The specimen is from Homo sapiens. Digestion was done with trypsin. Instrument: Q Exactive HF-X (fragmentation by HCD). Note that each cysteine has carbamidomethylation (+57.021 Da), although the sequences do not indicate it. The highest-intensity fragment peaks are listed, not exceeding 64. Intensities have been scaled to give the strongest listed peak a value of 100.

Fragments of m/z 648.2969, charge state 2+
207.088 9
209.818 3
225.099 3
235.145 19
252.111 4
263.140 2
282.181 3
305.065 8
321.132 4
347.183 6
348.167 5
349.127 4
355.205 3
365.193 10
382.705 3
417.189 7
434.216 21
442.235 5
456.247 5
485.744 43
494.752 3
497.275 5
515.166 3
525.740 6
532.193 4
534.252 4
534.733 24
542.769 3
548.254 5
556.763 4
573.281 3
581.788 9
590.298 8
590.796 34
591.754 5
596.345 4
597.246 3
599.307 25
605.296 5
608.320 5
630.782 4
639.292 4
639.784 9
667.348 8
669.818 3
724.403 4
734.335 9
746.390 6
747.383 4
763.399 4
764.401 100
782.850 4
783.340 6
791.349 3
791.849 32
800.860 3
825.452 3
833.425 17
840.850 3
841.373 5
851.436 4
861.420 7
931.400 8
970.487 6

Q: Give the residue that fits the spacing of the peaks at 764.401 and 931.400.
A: Gap of 166.999 observed, consistent with residue mass 166.998 for serine (S) with phosphorylation.

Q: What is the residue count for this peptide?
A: It has 11 residues.

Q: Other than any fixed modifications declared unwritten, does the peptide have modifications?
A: Yes, the peptide bears phosphorylation on S4 and a heavy SILAC label on R11.

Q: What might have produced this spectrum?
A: LNHS[Phospho]PPQSSSR[Label:13C(6)] - high, 99%

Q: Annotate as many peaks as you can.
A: 252.111 = internal NH, 305.065 = internal HS[Phospho], 347.183 = b3-H2O, 348.167 = b3-NH3, 355.205 = y3, 365.193 = b3, 382.705 = y7++, 434.216 = b4-H3PO4, 442.235 = y4, 485.744 = y9-H3PO4++, 515.166 = b4-NH3, 532.193 = b4, 534.733 = y9++, 542.769 = y10-H3PO4++, 591.754 = y10++, 599.307 = precursor-H3PO4++, 639.292 = precursor-H2O++, 639.784 = precursor-NH3++, 667.348 = y6, 746.390 = y7-H2O, 764.401 = y7, 833.425 = y8-H3PO4, 931.400 = y8, 970.487 = y9-H3PO4

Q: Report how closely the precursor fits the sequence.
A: Computed m/z 648.2954, giving +2.3 ppm error.

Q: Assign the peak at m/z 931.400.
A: m/z 931.400, ion y8, the last 8 residues (SPPQSSSR), charge 1+.

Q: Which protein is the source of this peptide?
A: RNA-binding protein 26 (RBM26, Q5T8P6), residues 124 to 134.

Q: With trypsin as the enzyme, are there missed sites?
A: It has none.